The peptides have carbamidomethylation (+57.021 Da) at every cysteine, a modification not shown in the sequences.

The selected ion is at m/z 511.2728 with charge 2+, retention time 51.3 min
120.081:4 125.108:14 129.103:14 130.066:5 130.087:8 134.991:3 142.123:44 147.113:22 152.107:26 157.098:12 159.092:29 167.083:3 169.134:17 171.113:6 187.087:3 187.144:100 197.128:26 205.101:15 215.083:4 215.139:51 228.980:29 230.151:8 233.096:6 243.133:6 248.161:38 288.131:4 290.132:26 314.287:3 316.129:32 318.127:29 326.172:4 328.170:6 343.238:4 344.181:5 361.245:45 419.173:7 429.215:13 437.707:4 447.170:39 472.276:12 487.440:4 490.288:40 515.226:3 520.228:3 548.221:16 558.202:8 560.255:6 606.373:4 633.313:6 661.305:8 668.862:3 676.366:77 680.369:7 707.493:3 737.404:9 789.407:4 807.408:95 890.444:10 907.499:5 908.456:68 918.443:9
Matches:
  LTMWELTK, probability 99%
Modified residues: none
Molecular formula: C47H76N10O13S
Monoisotopic mass: 1020.5314 Da
Mass error: -0.3 ppm
Bond coverage: 7 of 7
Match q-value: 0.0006
Residues the ladder does not order: none
Fragment matches: y(1) = 147.113; y(2) = 248.161; y(3) = 361.245; y(4) = 490.288; y(5) = 676.366; y(6) = 807.408; y(7) = 908.456; b(2) = 215.139; b(5) = 661.305; y(1)-H2O = 129.103; y(1)-NH3 = 130.087; y(2)-H2O = 230.151; y(3)-H2O = 343.238; y(4)-H2O = 472.276; y(6)-H2O = 789.407; y(7)-H2O = 890.444; b(2)-H2O = 197.128; b(3)-H2O = 328.170; a(2) = 187.144; int TM-CO = 205.101; int TM-H2O = 215.083; int TM = 233.096; int EL = 243.133; int MW-CO = 290.132; int WE = 316.129; int MW = 318.127; int ELT-H2O = 326.172; int ELT = 344.181; int TMW = 419.173; int WEL = 429.215; int MWE = 447.170; int TMWE = 548.221; int MWEL = 560.255; W immonium = 159.092

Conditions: Sample conditions: organism: Metallosphaera javensis; material: whole cells; treatment: none (host monoculture). The protease used was trypsin. Spectra were recorded on Orbitrap Exploris 480 using HCD fragmentation.